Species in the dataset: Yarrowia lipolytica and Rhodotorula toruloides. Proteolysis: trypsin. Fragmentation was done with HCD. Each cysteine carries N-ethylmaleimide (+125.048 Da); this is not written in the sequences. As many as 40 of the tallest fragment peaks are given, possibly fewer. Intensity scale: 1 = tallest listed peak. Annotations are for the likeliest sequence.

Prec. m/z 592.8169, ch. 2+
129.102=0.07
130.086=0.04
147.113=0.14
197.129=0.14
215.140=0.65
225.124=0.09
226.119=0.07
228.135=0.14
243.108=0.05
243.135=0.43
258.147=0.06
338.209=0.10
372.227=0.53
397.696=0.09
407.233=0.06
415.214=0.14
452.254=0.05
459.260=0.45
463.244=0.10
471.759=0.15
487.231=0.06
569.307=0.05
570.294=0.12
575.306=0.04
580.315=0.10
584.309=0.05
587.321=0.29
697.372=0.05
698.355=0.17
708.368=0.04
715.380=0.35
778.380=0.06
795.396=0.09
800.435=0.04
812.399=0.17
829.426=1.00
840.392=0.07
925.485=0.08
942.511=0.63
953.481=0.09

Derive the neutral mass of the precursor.
1183.619 Da, obtained as 2 × (m/z − 1.00728).

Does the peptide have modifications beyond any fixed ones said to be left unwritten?
None.

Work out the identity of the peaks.
147.11 -> y1 +K, 372.23 -> y3 +PQ, 459.26 -> y4 +S, 587.32 -> y5 +Q, 715.38 -> y6 +Q, 829.43 -> y7 +N, 415.21 -> y7++, 942.51 -> y8 +L, 471.76 -> y8++, 243.14 -> b2 +EL, 129.10 -> y1-H2O, 130.09 -> y1-NH3, 258.15 -> y2-NH3, 569.31 -> y5-H2O, 570.29 -> y5-NH3, 697.37 -> y6-H2O, 698.36 -> y6-NH3, 812.40 -> y7-NH3, 925.49 -> y8-NH3, 463.24 -> y8-NH3++, 225.12 -> b2-H2O, 338.21 -> b3-H2O, 452.25 -> b4-H2O, 580.32 -> b5-H2O, 708.37 -> b6-H2O, 795.40 -> b7-H2O, 215.14 -> a2, 584.31 -> precursor-NH3++, 226.12 -> internal PQ, 228.14 -> internal LN

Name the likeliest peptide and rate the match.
{"ELLNQQSPQK": "confident"}

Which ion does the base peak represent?
For m/z 829.426, the assignment is y7: the last 7 residues (NQQSPQK), charge 1+.

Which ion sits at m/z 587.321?
Identity of m/z 587.321: y5 - the last 5 residues (QSPQK), charge 1+.

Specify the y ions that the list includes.
y1, y3, y4, y5, y6, y7 and y8.

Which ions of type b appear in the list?
b2.